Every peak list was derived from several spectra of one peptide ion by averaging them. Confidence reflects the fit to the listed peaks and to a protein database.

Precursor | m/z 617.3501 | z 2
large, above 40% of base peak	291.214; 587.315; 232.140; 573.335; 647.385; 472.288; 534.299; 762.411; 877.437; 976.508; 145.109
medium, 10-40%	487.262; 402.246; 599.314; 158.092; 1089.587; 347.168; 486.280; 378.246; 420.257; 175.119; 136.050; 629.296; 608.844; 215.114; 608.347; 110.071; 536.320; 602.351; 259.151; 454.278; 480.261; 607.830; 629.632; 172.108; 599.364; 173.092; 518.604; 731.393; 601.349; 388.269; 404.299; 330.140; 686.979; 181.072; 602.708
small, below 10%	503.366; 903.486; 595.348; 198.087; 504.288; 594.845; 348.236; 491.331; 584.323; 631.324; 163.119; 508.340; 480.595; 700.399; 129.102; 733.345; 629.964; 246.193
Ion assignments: 291.214 y1 +K[iTRAQ4plex] | 420.257 y2 +E | 534.299 y3 +N | 647.385 y4 +I | 762.411 y5 +D | 877.437 y6 +D | 976.508 y7 +V | 472.288 b3 +[iTRAQ4plex]-LVD | 587.315 b4 +D | 700.399 b5 +I | 402.246 y2-H2O | 454.278 b3-H2O | 608.347 precursor-H2O^2 | 145.109 cleaved tag | 608.844 precursor-H2O^2+i
Putative peptide: [iTRAQ4plex]-LVDDINEK[iTRAQ4plex], secure
Molecular formula: C48[13C]6H92N12[15N]2O18
Protein: MATH and LRR domain-containing protein PFE0570w (PFE0570w, Q8I3Z1)
Protein's organism: Plasmodium falciparum
Stretches of unproven order: none

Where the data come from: The sample under study is from Plasmodium falciparum. Dissociation method: HCD.